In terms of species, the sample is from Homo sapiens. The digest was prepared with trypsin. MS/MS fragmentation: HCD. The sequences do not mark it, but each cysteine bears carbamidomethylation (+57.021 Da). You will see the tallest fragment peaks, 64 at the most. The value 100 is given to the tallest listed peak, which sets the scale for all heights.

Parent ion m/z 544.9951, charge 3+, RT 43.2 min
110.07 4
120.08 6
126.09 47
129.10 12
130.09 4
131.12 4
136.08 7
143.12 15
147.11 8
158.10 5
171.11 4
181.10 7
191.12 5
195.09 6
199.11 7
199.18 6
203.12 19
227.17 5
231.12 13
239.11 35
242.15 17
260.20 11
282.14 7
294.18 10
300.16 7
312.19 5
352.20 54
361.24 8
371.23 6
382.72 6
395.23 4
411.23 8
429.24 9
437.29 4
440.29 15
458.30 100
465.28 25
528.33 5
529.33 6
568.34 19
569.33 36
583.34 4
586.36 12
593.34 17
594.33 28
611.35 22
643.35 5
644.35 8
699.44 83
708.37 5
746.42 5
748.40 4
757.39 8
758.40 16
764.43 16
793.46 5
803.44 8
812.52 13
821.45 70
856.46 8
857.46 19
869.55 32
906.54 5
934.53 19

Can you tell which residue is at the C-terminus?
Lysine [K].

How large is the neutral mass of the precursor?
1631.963 Da. Working: subtract the proton mass 1.00728 from the m/z, then multiply by 3.

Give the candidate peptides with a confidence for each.
1. THLIEK[+42.0106]GILQPTLK, probability 0.99

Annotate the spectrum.
147.11 (y1); 260.20 (y2); 361.24 (y3); 458.30 (y4); 586.36 (y5); 699.44 (y6); 812.52 (y7); 869.55 (y8); 239.11 (b2); 352.20 (b3); 465.28 (b4); 594.33 (b5); 764.43 (b6); 382.72 (b6(2+)); 821.45 (b7); 411.23 (b7(2+)); 934.53 (b8); 129.10 (y1-H2O); 130.09 (y1-NH3); 440.29 (y4-H2O); 568.34 (y5-H2O); 569.33 (y5-NH3); 746.42 (b6-H2O); 803.44 (b7-H2O); 437.29 (a4); 793.46 (a7); 906.54 (a8); 171.11 (GI internal); 181.10 (PT-H2O internal); 199.11 (PT internal); 199.18 (LI-CO internal); 227.17 (LI internal); 242.15 (LQ internal); 282.14 (EK[+42.0106]-H2O internal); 294.18 (PTL-H2O internal); 300.16 (EK[+42.0106] internal); 312.19 (PTL internal); 110.07 (imm H); 126.09 (imm K(ac)-NH3); 143.12 (imm K(ac))